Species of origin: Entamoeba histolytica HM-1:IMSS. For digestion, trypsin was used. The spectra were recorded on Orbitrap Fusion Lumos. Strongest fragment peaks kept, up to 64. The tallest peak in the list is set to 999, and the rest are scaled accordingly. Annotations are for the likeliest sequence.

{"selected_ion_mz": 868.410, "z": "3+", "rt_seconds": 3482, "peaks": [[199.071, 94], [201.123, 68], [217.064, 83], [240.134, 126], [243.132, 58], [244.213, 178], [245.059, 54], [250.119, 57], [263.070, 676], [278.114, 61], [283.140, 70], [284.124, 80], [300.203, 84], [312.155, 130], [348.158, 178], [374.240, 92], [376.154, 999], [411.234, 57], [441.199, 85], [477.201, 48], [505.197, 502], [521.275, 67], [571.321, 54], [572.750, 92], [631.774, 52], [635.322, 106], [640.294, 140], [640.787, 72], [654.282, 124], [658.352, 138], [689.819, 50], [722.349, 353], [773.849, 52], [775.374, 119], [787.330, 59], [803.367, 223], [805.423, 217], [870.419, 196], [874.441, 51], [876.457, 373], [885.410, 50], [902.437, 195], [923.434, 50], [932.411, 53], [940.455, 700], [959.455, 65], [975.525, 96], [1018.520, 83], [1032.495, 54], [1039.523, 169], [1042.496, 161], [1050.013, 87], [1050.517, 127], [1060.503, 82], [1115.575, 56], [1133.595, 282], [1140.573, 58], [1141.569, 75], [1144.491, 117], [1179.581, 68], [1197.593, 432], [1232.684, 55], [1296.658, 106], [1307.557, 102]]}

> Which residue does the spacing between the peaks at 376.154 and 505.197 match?
The gap comes to 129.043. The residue that fits is glutamate (E), residue mass 129.043.

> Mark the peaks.
374.240 y(3), 521.275 y(4), 635.322 y(5), 722.349 y(6), 940.455 y(8), 1039.523 y(9), 1140.573 y(10), 1197.593 y(11), 1296.658 y(12), 1050.013 y(19)++, 263.070 b(2), 376.154 b(3), 505.197 b(4), 787.330 b(7), 1144.491 b(10), 572.750 b(10)++, 1307.557 b(11), 654.282 b(11)++, 571.321 y(5)-CH4SO, 658.352 y(6)-CH4SO, 805.423 y(7)-CH4SO, 876.457 y(8)-CH4SO, 923.434 y(8)-NH3, 975.525 y(9)-CH4SO, 1133.595 y(11)-CH4SO, 1179.581 y(11)-H2O, 199.071 b(2)-CH4SO, 245.059 b(2)-H2O, 312.155 b(3)-CH4SO, 441.199 b(4)-CH4SO, 773.849 b(14)-H2O++, 348.158 a(3), 477.201 a(4), 201.123 int(TV), 243.132 int(IE), 250.119 int(NY-CO), 278.114 int(NY), 283.140 int(PAN), 411.234 int(PANK), 1050.517 y(19)++ 13C, 1141.569 y(10) 13C

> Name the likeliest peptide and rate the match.
M(+15.99)DIEPANKDNYVGTVAFSNM(+15.99)NLK (prob. 99%)

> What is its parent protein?
RNA helicase (EHI_151600, C4LSK1), residues 19 to 41; number of other genes with the same peptide: 1.

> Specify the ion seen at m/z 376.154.
m/z 376.154 = b(3); the first 3 residues (MDI), charge 1+.

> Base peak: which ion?
m/z: 376.154 | Ion: b(3) | Description: the first 3 residues (MDI), charge 1+